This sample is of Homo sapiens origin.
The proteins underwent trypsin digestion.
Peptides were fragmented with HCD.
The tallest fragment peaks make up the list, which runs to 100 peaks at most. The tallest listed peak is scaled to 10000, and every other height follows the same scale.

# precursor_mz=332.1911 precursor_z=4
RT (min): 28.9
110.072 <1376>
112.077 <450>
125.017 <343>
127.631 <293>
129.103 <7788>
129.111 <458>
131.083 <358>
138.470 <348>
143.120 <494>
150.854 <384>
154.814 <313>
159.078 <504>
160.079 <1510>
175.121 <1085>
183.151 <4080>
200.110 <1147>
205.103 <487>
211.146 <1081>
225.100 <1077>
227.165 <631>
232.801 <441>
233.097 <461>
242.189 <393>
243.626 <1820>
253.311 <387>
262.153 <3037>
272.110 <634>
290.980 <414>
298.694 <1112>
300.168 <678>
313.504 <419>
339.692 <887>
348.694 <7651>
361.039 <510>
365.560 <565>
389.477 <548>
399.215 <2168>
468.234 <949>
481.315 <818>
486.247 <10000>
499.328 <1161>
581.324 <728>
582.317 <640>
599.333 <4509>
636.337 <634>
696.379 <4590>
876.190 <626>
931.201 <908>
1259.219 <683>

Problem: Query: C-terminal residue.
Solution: R, arginine.

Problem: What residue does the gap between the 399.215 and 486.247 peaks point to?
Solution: Gap 87.032: serine (S), residue mass 87.032.

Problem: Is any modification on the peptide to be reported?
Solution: No, there is none to report.

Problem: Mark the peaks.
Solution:
* 486.247 = y4
* 348.694 = y6^2
* 696.379 = y6
* 599.333 = y5
* 183.151 = int PL-28
* 262.153 = y2
* 399.215 = y3
* 243.626 = y4^2
* 110.072 = imm. H
* 200.110 = y3^2
* 175.121 = y1
* 211.146 = int PL
* 225.100 = int SH
* 468.234 = y4-18
* 339.692 = y6-18^2
* 581.324 = y5-18
* 300.168 = y5^2
* 272.110 = b3-18
* 159.078 = int TG
* 205.103 = a2
* 233.097 = b2
* 232.801 = y6^3
* 242.189 = int LK
* 131.083 = int TG-28

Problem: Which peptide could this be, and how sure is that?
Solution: MTGLKVPLSHSR
P(correct): 99%